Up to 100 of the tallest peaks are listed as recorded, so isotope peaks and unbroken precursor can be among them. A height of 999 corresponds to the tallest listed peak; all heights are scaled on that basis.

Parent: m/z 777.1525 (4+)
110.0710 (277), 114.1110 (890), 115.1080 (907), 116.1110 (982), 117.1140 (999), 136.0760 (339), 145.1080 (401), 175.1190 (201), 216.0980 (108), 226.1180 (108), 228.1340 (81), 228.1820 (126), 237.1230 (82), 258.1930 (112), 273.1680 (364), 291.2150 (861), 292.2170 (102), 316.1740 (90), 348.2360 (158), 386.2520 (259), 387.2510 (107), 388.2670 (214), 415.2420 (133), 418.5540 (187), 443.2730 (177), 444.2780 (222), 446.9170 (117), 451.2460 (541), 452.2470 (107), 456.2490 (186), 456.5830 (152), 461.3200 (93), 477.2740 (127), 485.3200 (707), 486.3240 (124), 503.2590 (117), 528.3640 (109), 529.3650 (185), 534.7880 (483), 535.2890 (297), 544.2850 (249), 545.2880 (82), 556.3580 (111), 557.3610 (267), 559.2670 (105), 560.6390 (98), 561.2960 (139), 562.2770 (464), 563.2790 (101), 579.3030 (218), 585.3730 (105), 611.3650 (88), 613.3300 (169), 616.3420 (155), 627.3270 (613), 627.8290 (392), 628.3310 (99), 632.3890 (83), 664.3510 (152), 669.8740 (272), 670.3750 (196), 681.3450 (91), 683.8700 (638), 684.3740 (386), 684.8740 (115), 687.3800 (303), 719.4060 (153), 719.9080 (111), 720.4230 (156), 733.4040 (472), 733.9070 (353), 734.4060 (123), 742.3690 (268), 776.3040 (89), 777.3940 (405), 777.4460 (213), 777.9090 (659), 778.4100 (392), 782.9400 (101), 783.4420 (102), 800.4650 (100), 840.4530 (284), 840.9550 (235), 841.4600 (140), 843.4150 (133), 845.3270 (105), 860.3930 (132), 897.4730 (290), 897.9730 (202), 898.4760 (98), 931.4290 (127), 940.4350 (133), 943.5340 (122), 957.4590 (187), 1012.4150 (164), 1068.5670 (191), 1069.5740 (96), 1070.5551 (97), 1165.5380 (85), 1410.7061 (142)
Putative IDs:
- [+144.1021]-GNVEHK[+144.1021]N[+0.9840]GQLVVDNLEINTYQC[+57.0215]K[+144.1021] (99%)
Molecular formula: C125[13C]9H217N36[15N]3O43S
Error: -3.8 ppm
Intensity explained: 63%
Source protein: Glyceraldehyde-3-phosphate dehydrogenase, testis-specific (Gapdhs, Q64467)
Position in protein: 161-183
Precursor neutral mass: 3104.581 Da
Residues the ladder does not order: G1-N2, G8-Q9, L15-I17
Marked peaks: 110.0710: H immonium, 114.1110: reporter, 115.1080: reporter, 116.1110: reporter, 117.1140: reporter, 136.0760: Y immonium, 145.1080: tag ion, 216.0980: int. NT, 228.1340: int. NL, 291.2150: y1, 292.2170: y1 M+1, 316.1740: b2, 415.2420: b3, 418.5540: b9+++, 451.2460: y2, 452.2470: y2 M+1, 456.2490: b10+++, 456.5830: b10+++ M+1, 477.2740: b6++, 534.7880: b7++, 535.2890: b7++ M+1, 544.2850: b4, 545.2880: b4 M+1, 560.6390: b13+++, 561.2960: y3-H2O, 562.2770: y3-NH3, 563.2790: y3-NH3 M+1, 579.3030: y3, 627.3270: b9++, 627.8290: b9++ M+1, 628.3310: b9++ M+2, 681.3450: b5, 683.8700: b10++, 684.3740: b10++ M+1, 684.8740: b10++ M+2, 733.4040: b11++, 733.9070: b11++ M+1, 734.4060: b11++ M+2, 742.3690: y4, 782.9400: b12++, 783.4420: b12++ M+1, 840.4530: b13++, 840.9550: b13++ M+1, 841.4600: b13++ M+2, 843.4150: y5, 897.4730: b14++, 897.9730: b14++ M+1, 898.4760: b14++ M+2, 940.4350: y6-NH3, 957.4590: y6, 1068.5670: b7, 1069.5740: b7 M+1

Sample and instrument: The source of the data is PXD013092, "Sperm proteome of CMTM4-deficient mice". The biological material was derived from Mus musculus. Conditions of this sample: material: sperm; itraq mix: Cmtm4 knockout and wild type. Enzyme used for proteolysis: trypsin. The instrument was Q Exactive.